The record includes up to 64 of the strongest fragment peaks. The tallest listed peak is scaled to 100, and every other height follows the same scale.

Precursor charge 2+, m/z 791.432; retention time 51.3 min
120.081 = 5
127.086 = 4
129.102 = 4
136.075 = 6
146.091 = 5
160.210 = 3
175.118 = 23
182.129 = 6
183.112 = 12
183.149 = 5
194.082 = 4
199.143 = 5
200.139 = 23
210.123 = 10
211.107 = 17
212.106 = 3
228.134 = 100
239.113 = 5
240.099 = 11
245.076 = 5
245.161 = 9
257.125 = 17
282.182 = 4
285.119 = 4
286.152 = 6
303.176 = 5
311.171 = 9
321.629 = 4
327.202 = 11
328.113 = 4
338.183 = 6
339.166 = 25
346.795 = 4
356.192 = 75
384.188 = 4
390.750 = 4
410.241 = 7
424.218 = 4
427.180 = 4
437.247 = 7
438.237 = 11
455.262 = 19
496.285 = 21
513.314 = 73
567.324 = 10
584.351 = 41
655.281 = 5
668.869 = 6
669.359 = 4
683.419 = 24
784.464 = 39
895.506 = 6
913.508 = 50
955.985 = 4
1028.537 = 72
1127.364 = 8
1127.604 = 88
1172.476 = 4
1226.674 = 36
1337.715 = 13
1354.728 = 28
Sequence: VQQVVDETVAPIQR
Reliability: 0.99
Calculated monoisotopic mass: 1580.8522 Da; Matched intensity: 86%; Backbone bonds with an ion: 11 of 13; Precursor neutral mass: 1580.849 Da
Labelled peaks:
175.12	y1
199.14	internal-VV
200.14	a2
210.12	b2-18
211.11	b2-17
228.13	b2
245.08	internal-DE
257.13	internal-QQ
282.18	internal-API
286.15	y2-17
303.18	y2
327.20	internal-QVV
338.18	b3-18
339.17	b3-17
356.19	b3
410.24	internal-APIQ
437.25	b4-18
438.24	b4-17
455.26	b4
496.29	y4-17
513.31	y4
567.32	y5-17
584.35	y5
668.87	y12-18^2
669.36	b6
683.42	y6
784.46	y7
895.51	y8-18
913.51	y8
1028.54	y9
1127.60	y10
1226.67	y11
1337.72	y12-17
1354.73	y12

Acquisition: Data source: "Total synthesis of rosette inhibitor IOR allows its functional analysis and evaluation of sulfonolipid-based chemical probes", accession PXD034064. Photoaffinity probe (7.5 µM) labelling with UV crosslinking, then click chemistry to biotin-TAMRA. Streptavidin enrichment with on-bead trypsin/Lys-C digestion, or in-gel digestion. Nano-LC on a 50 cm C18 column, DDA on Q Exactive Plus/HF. Protease used: trypsin.